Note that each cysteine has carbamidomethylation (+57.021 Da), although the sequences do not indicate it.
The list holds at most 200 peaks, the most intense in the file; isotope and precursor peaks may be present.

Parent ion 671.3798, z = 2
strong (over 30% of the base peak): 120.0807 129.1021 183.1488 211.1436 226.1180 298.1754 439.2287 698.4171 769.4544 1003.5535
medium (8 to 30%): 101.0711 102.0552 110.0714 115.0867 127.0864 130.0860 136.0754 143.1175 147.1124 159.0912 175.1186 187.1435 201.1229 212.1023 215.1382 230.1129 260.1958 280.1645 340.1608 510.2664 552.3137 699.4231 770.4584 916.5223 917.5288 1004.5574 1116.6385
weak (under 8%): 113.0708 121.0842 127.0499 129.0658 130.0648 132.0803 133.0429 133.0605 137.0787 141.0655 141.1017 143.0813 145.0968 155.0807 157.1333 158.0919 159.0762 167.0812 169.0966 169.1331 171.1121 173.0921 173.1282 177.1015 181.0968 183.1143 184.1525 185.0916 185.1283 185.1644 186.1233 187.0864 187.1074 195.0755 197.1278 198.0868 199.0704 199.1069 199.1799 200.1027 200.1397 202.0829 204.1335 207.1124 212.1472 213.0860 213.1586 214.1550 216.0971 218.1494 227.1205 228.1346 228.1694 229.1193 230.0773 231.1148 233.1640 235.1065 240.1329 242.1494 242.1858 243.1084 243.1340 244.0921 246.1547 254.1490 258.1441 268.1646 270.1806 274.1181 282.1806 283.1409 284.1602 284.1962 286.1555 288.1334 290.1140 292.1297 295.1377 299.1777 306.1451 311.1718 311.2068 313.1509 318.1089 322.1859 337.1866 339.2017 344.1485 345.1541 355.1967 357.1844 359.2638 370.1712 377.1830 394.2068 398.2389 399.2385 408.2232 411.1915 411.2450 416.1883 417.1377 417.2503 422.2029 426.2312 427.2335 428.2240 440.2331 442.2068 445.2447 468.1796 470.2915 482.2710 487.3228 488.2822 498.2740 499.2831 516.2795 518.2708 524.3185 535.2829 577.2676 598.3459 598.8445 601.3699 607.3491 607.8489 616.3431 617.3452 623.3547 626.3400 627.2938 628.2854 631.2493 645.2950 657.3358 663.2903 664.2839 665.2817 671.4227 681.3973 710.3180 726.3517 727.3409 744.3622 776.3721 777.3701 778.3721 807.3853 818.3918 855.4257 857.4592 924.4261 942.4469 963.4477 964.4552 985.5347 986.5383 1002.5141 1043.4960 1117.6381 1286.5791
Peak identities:
147.11  y1 +K
260.20  y2 +I
359.26  y3 +V
487.32  y4 +Q
601.37  y5 +N
698.42  y6 +P
769.45  y7 +A
916.52  y8 +F
1003.55  y9 +S
1116.64  y10 +L
607.35  y11(2+) +P
129.07  b2 +GA
226.12  b3 +P
339.20  b4 +L
426.23  b5 +S
855.43  b9
129.10  y1-H2O
130.09  y1-NH3
242.19  y2-H2O
470.29  y4-NH3
681.40  y6-NH3
985.53  y9-H2O
598.35  y11-H2O(2+)
408.22  b5-H2O
101.07  a2
311.21  a4
398.24  a5
280.16  internal PLS-H2O
282.18  internal APL
283.14  internal APN
288.13  internal SFA-H2O
298.18  internal PLS
306.15  internal SFA
340.16  internal PNQ
439.23  internal PNQV
445.24  internal PLSF
516.28  internal PLSFA
552.31  internal PNQVI
120.08  Imm-F
121.08  Imm-F iso1
227.12  b3 iso1
299.18  internal PLS iso1
399.24  a5 iso1
440.23  internal PNQV iso1
598.84  y11-H2O(2+) iso1
607.85  y11(2+) iso1
699.42  y6 iso1
770.46  y7 iso1
917.53  y8 iso1
1004.56  y9 iso1
1117.64  y10 iso1
Peptide call: GAPLSFAPNQVIK
Probability: 99%
Mods: none; Chemical formula: C62H100N16O17; Explained intensity: 49%; Cleavages seen: 11 of 12; Taxon: Phaeodactylum tricornutum; Neutral mass: 1340.745 Da

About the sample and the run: Sample origin: Phaeodactylum tricornutum. Sample details: material: cells. The digesting enzyme was trypsin. Acquired on Q Exactive Plus.